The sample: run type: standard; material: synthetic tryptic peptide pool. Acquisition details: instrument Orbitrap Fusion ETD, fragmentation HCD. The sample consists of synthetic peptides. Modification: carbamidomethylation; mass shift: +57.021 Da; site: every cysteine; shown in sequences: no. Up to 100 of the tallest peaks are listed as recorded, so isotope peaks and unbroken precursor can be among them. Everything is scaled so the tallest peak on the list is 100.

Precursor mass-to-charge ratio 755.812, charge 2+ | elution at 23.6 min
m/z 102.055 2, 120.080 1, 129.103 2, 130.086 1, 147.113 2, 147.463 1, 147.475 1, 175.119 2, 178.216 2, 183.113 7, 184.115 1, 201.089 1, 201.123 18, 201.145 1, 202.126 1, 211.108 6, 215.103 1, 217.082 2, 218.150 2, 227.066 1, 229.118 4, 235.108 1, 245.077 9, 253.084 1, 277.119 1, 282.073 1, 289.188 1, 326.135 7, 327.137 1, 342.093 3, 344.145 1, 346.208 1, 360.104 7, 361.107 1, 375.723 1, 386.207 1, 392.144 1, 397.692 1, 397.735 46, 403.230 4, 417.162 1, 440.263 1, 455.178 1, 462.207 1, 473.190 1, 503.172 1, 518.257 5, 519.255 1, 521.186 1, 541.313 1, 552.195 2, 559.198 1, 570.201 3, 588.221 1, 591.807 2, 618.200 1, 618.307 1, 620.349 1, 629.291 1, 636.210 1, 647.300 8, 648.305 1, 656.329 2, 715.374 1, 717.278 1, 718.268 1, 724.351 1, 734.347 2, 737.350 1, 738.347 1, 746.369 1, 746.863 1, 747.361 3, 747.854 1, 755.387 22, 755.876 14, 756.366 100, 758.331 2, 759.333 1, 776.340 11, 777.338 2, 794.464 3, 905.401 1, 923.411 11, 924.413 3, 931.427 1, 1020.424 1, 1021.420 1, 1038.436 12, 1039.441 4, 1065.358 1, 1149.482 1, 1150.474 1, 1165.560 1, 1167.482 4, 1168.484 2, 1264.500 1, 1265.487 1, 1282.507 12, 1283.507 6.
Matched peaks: 147.11 (y1+ +K); 218.15 (y2+ +A); 289.19 (y3+ +A); 403.23 (y4+ +N); 518.26 (y5+ +D); 647.30 (y6+ +E); 776.34 (y7+ +E); 923.41 (y8+ +F); 462.21 (y8++); 1038.44 (y9+ +D); 1167.48 (y10+ +E); 1282.51 (y11+ +D); 229.12 (b2+ +EV); 344.15 (b3+ +D); 473.19 (b4+ +E); 588.22 (b5+ +D); 129.10 (y1-H2O+); 130.09 (y1-NH3+); 386.21 (y4-NH3+); 629.29 (y6-H2O+); 758.33 (y7-H2O+); 905.40 (y8-H2O+); 1020.42 (y9-H2O+); 1021.42 (y9-NH3+); 1264.50 (y11-H2O+); 1265.49 (y11-NH3+); 211.11 (b2-H2O+); 326.14 (b3-H2O+); 455.18 (b4-H2O+); 570.20 (b5-H2O+); 717.28 (b6-H2O+); 102.06 (a1+); 201.12 (a2+); 215.10 (internal VD); 217.08 (internal DE-CO); 227.07 (internal DE-H2O); 245.08 (internal DE); 277.12 (internal FE); 342.09 (internal DED-H2O); 360.10 (internal DED); 392.14 (internal EDF); 521.19 (internal EDFE); 120.08 (immonium F); 202.13 (a2+ M+1); 327.14 (b3-H2O+ M+1); 361.11 (internal DED M+1); 519.26 (y5+ M+1); 648.31 (y6+ M+1); 759.33 (y7-H2O+ M+1); 777.34 (y7+ M+1); 924.41 (y8+ M+1); 1039.44 (y9+ M+1); 1168.48 (y10+ M+1); 1283.51 (y11+ M+1)
Potential peptides: {"EVDEDFEEDNAAK": "high"}
Modifications: none
Matched intensity: 43%
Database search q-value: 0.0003
Specificity: one end was not made by the enzyme
Order taken from the database: E1-V2